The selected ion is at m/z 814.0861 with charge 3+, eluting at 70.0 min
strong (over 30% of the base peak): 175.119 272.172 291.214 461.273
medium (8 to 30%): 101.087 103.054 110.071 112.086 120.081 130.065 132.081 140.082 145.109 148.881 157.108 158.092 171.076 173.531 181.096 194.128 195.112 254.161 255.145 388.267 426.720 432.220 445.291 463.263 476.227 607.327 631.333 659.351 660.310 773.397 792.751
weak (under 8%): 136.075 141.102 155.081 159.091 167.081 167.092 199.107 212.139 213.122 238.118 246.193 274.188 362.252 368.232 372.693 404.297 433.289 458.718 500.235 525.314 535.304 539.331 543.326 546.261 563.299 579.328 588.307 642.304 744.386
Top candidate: (+144.10)-MGPTELLIEM(+15.99)EDWK(+144.10)GDK(+144.10)
Assignment confidence: fairly confident, 90%
Theoretical neutral mass: 2439.2391 Da
Error: -1.1 ppm
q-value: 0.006
Protein: Fibrinogen beta chain (FGB, P02675)
Position in protein: 335-351
Order not shown by the fragments: M1-E5, L7-D12, G15-D16
Matched peaks: 291.214 = y1 | 463.263 = y3 | 368.232 = y4++ | 461.273 = y5++ | 660.310 = b5 | 773.397 = b6 | 274.188 = y1-NH3 | 195.112 = y2-NH3++ | 642.304 = b5-H2O | 792.751 = precursor-CH4SO+++ | 631.333 = internal-DWK(+144.10)G | 159.091 = imm(W) | 145.109 = intact tag

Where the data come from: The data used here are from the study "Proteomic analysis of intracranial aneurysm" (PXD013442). Sample species: Homo sapiens. The protein sample was treated with trypsin for digestion. Mass spectrometer: LTQ Orbitrap. Fragmentation method: HCD.